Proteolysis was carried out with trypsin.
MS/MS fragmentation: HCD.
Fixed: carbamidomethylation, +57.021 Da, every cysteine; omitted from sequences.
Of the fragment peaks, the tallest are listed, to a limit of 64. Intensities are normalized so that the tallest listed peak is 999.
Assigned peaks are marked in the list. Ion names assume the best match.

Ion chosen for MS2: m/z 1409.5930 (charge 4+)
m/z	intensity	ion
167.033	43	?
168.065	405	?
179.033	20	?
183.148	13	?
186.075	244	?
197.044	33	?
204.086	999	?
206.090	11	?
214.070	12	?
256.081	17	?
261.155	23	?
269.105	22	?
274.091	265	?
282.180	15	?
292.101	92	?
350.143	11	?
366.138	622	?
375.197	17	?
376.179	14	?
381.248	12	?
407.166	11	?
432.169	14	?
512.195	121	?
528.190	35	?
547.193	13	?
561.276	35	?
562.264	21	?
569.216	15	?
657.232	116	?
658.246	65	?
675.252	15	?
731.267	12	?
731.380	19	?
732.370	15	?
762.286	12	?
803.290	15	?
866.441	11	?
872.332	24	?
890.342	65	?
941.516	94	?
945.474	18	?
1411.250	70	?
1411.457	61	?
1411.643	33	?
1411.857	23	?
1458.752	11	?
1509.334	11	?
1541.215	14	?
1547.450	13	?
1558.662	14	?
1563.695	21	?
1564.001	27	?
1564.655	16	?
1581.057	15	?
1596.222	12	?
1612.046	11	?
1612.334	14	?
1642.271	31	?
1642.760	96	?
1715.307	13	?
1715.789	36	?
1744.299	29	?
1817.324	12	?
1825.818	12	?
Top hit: not identified
Measured neutral mass: 5634.343 Da